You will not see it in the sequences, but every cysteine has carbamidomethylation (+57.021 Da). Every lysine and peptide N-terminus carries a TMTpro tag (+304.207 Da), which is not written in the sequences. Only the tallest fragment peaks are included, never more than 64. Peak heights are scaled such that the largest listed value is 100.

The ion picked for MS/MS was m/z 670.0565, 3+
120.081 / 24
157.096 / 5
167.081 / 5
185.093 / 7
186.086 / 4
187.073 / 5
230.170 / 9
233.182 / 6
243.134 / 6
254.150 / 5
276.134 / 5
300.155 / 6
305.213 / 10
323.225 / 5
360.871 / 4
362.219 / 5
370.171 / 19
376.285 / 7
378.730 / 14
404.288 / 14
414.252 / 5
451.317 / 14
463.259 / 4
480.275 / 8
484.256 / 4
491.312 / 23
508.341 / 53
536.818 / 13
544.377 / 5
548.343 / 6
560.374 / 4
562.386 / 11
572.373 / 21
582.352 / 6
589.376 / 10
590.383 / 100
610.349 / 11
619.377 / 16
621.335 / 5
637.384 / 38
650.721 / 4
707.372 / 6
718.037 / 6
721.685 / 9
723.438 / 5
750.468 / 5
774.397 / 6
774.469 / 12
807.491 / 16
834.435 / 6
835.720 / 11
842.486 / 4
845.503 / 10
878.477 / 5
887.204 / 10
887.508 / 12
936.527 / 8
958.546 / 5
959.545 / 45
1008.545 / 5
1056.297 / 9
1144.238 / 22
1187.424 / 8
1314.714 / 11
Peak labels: 451.317 y1, 508.341 y2, 637.384 y3, 750.468 y4, 807.491 y5, 936.527 y6, 404.288 b1, 491.312 b2, 590.383 b3, 774.469 b5, 845.503 b6, 959.545 b7, 619.377 y3-H2O, 572.373 b3-H2O, 376.285 a1, 562.386 a3, 157.096 int(PS-CO), 167.081 int(PS-H2O), 185.093 int(PS), 186.086 int(AN), 187.073 int(EG), 243.134 int(IE), 300.155 int(IEG), 370.171 int(PSAN), 305.213 intact tag
Interpretation: VSVPSANIEGLEGK
Probability: 0.99
PTMs: only the fixed ones | Molecular formula: C76[13C]14H152N18[15N]4O28 | Precursor mass error: -1.0 ppm | Bond coverage: 12 of 13 | From protein: Neuroblast differentiation-associated protein AHNAK (AHNAK, Q09666) | Location: 356-369 | Observed mass: 2007.148 Da | Peptide ends: one end was not made by the enzyme

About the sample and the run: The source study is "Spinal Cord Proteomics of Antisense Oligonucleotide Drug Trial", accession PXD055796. Sample source (organism): Homo sapiens. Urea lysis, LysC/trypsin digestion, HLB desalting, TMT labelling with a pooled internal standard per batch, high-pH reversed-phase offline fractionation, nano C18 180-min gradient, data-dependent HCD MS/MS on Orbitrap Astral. Conditions of this sample: run type: fraction series; material: spinal cord tissue; extract: high-pH reversed-phase peptide fraction; fraction: 86. The proteins had been digested by trypsin. Recorded with HCD fragmentation (instrument: Orbitrap Astral).